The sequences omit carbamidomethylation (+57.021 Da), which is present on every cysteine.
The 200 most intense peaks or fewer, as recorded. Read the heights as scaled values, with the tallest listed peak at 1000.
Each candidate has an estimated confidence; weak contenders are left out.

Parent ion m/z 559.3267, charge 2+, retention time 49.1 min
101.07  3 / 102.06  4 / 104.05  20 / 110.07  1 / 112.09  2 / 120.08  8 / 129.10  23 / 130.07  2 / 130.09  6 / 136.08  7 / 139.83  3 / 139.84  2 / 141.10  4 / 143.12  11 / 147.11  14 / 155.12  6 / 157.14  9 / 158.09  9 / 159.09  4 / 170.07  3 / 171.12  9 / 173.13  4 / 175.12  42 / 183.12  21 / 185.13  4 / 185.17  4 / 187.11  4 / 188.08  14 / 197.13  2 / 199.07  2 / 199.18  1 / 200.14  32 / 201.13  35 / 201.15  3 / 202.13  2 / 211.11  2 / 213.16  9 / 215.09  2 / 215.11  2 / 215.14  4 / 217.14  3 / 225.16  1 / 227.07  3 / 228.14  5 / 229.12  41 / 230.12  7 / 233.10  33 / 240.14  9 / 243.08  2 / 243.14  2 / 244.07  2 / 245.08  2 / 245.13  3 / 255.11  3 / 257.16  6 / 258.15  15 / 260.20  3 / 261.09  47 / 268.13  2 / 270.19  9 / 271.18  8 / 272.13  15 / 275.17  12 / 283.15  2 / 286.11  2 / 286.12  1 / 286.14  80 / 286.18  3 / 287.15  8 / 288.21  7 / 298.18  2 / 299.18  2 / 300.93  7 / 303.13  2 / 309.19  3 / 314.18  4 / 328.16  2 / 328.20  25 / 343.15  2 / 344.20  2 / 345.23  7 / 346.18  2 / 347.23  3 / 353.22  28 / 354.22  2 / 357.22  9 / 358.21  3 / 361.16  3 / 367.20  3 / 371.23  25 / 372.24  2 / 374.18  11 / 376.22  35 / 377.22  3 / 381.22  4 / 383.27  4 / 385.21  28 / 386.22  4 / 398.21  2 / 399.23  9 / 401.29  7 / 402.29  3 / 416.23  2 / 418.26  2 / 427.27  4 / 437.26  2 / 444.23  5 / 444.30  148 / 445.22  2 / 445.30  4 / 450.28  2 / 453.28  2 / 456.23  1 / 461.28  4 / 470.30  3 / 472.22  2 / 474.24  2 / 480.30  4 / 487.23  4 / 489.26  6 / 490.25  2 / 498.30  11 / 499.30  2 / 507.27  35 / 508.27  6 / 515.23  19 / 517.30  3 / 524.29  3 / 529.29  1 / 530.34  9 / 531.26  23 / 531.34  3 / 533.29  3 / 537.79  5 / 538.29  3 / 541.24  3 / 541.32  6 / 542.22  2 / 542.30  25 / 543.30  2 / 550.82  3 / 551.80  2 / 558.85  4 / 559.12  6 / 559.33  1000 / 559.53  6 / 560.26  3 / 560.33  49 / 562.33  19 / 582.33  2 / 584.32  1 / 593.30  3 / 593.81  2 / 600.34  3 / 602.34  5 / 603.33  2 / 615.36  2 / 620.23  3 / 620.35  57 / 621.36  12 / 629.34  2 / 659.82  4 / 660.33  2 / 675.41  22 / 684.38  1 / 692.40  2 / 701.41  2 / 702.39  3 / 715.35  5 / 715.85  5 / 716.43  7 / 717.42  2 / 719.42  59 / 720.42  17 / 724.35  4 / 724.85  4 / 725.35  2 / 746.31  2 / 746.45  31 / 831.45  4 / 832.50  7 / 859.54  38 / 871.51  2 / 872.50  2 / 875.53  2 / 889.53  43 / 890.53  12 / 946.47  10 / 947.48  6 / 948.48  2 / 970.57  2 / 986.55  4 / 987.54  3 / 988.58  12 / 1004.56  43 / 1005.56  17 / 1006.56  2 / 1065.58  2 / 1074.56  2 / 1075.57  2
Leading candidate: IDGLVIMTQK (99%)
Modifications: none
Precursor error: +15.7 ppm
Bonds covered: 9 of 9
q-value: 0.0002
Taxon: Carnobacterium maltaromaticum
Observed mass: 1116.639 Da
Ion assignments: 147.11 is y1, 275.17 is y2, 376.22 is y3, 507.27 is y4, 620.35 is y5, 719.42 is y6, 832.50 is y7, 889.53 is y8, 1004.56 is y9, 229.12 is b2, 286.14 is b3, 399.23 is b4, 129.10 is y1-H2O, 130.09 is y1-NH3, 257.16 is y2-H2O, 358.21 is y3-H2O, 489.26 is y4-H2O, 602.34 is y5-H2O, 603.33 is y5-NH3, 701.41 is y6-H2O, 702.39 is y6-NH3, 871.51 is y8-H2O, 872.50 is y8-NH3, 986.55 is y9-H2O, 987.54 is y9-NH3, 211.11 is b2-H2O, 268.13 is b3-H2O, 381.22 is b4-H2O, 201.13 is a2, 258.15 is a3, 371.23 is a4, 559.33 is precursor²⁺, 270.19 is internal GLV, 343.15 is internal MTQ-H2O, 344.20 is internal VIM, 346.18 is internal IMT, 361.16 is internal MTQ, 383.27 is internal GLVI, 385.21 is internal DGLV, 474.24 is internal IMTQ, 101.07 is imm(Q), 104.05 is imm(M), 202.13 is a2 M+1, 287.15 is b3 M+1, 372.24 is a4 M+1, 377.22 is y3 M+1, 386.22 is internal DGLV M+1, 508.27 is y4 M+1, 621.36 is y5 M+1, 720.42 is y6 M+1, 890.53 is y8 M+1, 1005.56 is y9 M+1, 1006.56 is y9 M+2
Looks chimeric with: MELAITNSLK [z=2] - 260.20 is y2, 261.09 is b2, 347.23 is y3, 374.18 is b3, 445.22 is b4, 461.28 is y4, 562.33 is y5, 675.41 is y6, 746.45 is y7, 859.54 is y8, 988.58 is y9

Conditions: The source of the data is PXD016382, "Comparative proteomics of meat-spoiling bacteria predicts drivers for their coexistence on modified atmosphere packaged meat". For digestion, trypsin was used. The peptide ions were fragmented by HCD; the mass spectrometer was Q Exactive HF-X.